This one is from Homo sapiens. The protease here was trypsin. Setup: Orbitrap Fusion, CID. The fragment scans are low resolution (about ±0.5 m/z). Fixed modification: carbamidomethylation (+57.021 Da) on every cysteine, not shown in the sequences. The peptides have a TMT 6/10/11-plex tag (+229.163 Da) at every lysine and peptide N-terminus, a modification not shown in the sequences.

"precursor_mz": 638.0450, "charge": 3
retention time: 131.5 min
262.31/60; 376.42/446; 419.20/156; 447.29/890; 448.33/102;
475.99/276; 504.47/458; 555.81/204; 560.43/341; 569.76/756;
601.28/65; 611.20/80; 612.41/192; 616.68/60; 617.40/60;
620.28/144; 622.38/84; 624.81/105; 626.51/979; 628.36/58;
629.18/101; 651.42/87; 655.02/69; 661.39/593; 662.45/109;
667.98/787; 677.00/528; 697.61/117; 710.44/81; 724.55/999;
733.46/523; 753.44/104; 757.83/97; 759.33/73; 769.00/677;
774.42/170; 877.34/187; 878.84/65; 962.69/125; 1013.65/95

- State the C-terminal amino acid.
  It is lysine (K).

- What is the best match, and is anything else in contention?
  * NLGHWLGMITLAK | 0.99

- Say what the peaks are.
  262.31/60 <?>; 376.42/446 <y1>; 419.20/156 <b5²⁺>; 447.29/890 <y2>; 448.33/102 <y2 13C>;
475.99/276 <b6²⁺>; 504.47/458 <b7²⁺>; 555.81/204 <?>; 560.43/341 <y3>; 569.76/756 <b8²⁺>;
601.28/65 <?>; 611.20/80 <?>; 612.41/192 <?>; 616.68/60 <?>; 617.40/60 <b9-H2O²⁺>;
620.28/144 <?>; 622.38/84 <y9-H2O²⁺>; 624.81/105 <?>; 626.51/979 <b9²⁺>; 628.36/58 <?>;
629.18/101 <?>; 651.42/87 <b4>; 655.02/69 <?>; 661.39/593 <y4>; 662.45/109 <y4 13C>;
667.98/787 <b10-H2O²⁺>; 677.00/528 <b10²⁺>; 697.61/117 <?>; 710.44/81 <?>; 724.55/999 <b11-H2O²⁺>;
733.46/523 <b11²⁺>; 753.44/104 <?>; 757.83/97 <?>; 759.33/73 <?>; 769.00/677 <b12²⁺>;
774.42/170 <y5>; 877.34/187 <?>; 878.84/65 <?>; 962.69/125 <y7>; 1013.65/95 <?>

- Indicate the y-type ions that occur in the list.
  y1, y2, y3, y4, y5 and y7.

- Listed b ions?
  b4, b5, b6, b7, b8, b9, b10, b11 and b12.